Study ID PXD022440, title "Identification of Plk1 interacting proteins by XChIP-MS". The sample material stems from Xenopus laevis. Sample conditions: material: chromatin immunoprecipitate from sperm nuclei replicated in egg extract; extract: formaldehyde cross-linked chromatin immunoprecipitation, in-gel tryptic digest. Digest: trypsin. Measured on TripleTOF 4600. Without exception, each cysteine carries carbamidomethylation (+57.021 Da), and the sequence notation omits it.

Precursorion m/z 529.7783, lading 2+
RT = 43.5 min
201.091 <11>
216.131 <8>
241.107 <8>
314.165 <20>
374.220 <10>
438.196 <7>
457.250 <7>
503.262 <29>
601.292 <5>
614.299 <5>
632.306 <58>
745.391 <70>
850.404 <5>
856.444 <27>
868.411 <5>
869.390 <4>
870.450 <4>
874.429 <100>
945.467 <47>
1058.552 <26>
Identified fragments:
374.220	y3+ +QAR
503.262	y4+ +E
632.306	y5+ +E
745.391	y6+ +L
874.429	y7+ +E
945.467	y8+ +A
314.165	b3+ +LAE
614.299	y5-H2O+
1058.552	prec+
201.091	internal AE
Peptide matches:
#1 LAELEEQAR - 99%
Theoretical neutral mass: 1057.5404 Da
Bonds covered: 6 of 8
Precursor neutral mass: 1057.542 Da